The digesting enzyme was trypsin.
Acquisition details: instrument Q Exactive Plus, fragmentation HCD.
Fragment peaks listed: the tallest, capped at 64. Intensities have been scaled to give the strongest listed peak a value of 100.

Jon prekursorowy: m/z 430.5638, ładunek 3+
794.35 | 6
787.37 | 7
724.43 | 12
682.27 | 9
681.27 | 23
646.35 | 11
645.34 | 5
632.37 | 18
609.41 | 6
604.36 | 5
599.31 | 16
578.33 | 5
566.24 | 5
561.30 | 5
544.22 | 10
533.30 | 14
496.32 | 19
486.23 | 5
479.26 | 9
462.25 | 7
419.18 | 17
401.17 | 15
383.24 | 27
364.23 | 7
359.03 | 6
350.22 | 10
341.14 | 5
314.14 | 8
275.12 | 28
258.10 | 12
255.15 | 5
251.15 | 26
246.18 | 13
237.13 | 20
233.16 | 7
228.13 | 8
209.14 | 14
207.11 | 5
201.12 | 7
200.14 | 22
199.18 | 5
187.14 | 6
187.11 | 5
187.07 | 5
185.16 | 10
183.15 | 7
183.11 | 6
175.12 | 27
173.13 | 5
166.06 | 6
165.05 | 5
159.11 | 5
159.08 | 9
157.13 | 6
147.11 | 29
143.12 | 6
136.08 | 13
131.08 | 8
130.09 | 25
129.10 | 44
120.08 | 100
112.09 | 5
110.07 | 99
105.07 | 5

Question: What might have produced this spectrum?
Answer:
1) HHGSFDIIHVK: 99%

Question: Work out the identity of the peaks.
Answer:
110.07	H immonium
120.08	F immonium
129.10	y1-H2O
130.09	y1-NH3
147.11	y1
209.14	internal-HV-CO
237.13	internal-HV
246.18	y2
251.15	internal-IH
275.12	b2
314.14	b3-H2O
341.14	b6++
350.22	internal-IHV
364.23	internal-IIH
383.24	y3
401.17	b4-H2O
419.18	b4
479.26	internal-DIIH
496.32	y4
609.41	y5
645.34	precursor++
681.27	b6
724.43	y6
794.35	b7

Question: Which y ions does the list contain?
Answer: y1, y2, y3, y4, y5 and y6.

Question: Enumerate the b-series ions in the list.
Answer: b2, b4, b6 and b7.